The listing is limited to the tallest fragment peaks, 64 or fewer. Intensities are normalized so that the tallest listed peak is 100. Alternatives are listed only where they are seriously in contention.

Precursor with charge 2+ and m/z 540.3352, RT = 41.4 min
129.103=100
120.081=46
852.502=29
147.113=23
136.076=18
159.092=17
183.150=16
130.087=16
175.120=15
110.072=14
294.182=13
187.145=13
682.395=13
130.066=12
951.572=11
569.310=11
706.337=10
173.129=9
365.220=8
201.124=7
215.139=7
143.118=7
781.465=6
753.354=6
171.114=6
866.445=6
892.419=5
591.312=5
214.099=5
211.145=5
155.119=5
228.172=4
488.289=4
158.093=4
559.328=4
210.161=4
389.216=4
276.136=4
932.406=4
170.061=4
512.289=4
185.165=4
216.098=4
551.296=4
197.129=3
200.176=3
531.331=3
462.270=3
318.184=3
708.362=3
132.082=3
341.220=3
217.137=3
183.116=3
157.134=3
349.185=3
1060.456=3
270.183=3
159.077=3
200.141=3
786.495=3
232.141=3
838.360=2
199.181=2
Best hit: KVAVLGFAFK
Match probability: 0.99
Runners-up: none close
Elemental formula: C54H86N12O11 | Theoretical neutral mass: 1078.6539 Da | Precursor error: +1.8 ppm | Intensity explained: 55% | Bonds covered: 9 of 9 | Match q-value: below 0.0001 | Stretches of unproven order: none
Peak labels: 120.08 = imm. F, 129.10 = y(1)-H2O, 130.09 = y(1)-NH3, 147.11 = y(1), 200.18 = a(2), 210.16 = b(2)-H2O, 211.15 = b(2)-NH3, 228.17 = b(2), 270.18 = internal VAV, 276.14 = internal GFA, 294.18 = y(2), 318.18 = internal LGF, 341.22 = internal AVLG, 365.22 = y(3), 512.29 = y(4), 531.33 = precursor-H2O++, 569.31 = y(5), 682.40 = y(6), 781.47 = y(7), 786.50 = b(8), 852.50 = y(8), 951.57 = y(9)

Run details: Proteolytic enzyme: trypsin. Peptides were fragmented with HCD.